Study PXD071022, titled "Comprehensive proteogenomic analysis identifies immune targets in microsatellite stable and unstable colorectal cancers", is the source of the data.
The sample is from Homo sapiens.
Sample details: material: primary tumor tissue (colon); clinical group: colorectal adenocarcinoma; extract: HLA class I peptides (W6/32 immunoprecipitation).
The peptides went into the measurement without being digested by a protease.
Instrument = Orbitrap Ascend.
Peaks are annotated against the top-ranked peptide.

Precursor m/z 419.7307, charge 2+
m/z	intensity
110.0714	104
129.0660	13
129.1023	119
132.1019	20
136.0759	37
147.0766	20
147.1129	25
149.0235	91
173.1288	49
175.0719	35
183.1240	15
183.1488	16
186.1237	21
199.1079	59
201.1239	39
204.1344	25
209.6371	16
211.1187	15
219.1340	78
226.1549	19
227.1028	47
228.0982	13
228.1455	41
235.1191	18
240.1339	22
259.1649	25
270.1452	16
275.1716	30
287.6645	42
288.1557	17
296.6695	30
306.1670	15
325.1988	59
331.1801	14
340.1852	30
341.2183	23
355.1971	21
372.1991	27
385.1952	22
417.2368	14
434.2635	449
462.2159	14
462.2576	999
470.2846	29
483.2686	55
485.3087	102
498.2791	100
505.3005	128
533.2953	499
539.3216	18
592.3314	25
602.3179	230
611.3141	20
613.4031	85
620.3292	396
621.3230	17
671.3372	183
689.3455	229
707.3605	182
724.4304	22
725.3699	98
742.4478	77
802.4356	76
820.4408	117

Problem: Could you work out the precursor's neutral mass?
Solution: 837.447 Da = 2 × (m/z − 1.00728).

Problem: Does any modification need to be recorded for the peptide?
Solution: None to report.

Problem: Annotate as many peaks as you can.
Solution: 132.1019 is y1 +L, 219.1340 is y2 +S, 306.1670 is y3 +S, 611.3141 is y6 +PHA, 228.1455 is b2 +RA, 325.1988 is b3 +P, 462.2576 is b4 +H, 533.2953 is b5 +A, 620.3292 is b6 +S, 707.3605 is b7 +S, 201.1239 is y2-H2O, 288.1557 is y3-H2O, 211.1187 is b2-NH3, 602.3179 is b6-H2O, 689.3455 is b7-H2O, 434.2635 is a4, 505.3005 is a5, 592.3314 is a6, 147.0766 is int SS-CO, 175.0719 is int SS, 235.1191 is int PH, 110.0714 is H immonium

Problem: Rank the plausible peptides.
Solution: RAPHASSL
Confidence in the match: 0.99

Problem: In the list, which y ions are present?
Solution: y1, y2, y3 and y6.

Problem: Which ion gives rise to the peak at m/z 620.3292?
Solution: At m/z 620.3292 the ion is b6, which denotes the first 6 residues (RAPHAS), charge 1+.

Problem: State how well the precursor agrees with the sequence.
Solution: Calculated m/z: 419.7301; error: +1.4 ppm.